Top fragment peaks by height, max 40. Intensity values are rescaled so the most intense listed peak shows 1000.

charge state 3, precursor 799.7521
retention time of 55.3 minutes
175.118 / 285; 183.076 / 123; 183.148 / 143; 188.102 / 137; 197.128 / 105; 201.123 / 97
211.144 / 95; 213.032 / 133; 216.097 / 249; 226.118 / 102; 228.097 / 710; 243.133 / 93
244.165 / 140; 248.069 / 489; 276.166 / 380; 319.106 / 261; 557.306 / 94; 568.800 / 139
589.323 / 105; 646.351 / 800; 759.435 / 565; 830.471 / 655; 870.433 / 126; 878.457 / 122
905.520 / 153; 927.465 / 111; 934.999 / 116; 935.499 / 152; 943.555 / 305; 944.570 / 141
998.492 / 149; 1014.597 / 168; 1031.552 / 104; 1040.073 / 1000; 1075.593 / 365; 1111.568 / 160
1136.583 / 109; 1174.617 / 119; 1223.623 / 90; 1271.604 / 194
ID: SC(cam)APIIREPQAC(cam)ALAIGALETR
Match probability: 0.99
Alternative assignments: n/a
Elemental formula: C101H173N31O32S2; Monoisotopic mass: 2396.2304 Da; Precursor error: +1.7 ppm; Bond coverage: 14 of 21; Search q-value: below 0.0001; Order not fixed by the main ion series: S1-C2, P4-I5, R7-E8, P9-A11, A18-E20
Peaks accounted for:
* 175.118 = y1
* 183.148 = PI-CO internal
* 211.144 = PI internal
* 226.118 = PQ internal
* 243.133 = LE internal
* 248.069 = b2
* 276.166 = y2
* 319.106 = b3
* 589.323 = y5
* 646.351 = y6
* 759.435 = y7
* 830.471 = y8
* 878.457 = y16^2
* 927.465 = b8
* 934.999 = y17^2
* 935.499 = y17^2 M+1
* 943.555 = y9
* 1014.597 = y10
* 1031.552 = y19-NH3^2
* 1040.073 = y19^2
* 1075.593 = y20^2
* 1174.617 = y11
* 1223.623 = b11

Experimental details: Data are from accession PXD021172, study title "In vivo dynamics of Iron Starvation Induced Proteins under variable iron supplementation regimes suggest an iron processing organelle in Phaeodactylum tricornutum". Species: Phaeodactylum tricornutum. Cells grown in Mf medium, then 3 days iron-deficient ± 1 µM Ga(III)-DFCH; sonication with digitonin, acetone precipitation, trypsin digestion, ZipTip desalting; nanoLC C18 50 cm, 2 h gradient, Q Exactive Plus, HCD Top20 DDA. Experimental condition: material: cells. The digestion used trypsin. Instrument for these spectra: Q Exactive Plus.